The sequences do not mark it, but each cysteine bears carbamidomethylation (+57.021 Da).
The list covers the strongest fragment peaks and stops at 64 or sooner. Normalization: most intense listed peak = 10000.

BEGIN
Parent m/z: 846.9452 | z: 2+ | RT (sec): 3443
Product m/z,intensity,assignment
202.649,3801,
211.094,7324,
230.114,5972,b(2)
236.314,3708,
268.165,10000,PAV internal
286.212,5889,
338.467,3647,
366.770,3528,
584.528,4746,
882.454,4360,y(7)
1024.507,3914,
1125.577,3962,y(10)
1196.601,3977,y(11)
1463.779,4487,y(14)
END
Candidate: TQPAVATAATAAEK[Lactyl]YK, 0.30; else TQPAVATAATAAEKYK[Lactyl], 0.05; else none of these, 0.65
Precursor neutral mass: 1691.876 Da

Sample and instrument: Material from Homo sapiens was analysed. Sample details: strain: HepG2; material: cells; health: hepatoblastoma; genotype: SIRT1 knockout; extract: lysine lactylation peptide enrichment (pan anti-Kla). The enzyme used for digestion was trypsin. Run on Q Exactive HF, fragmented with HCD.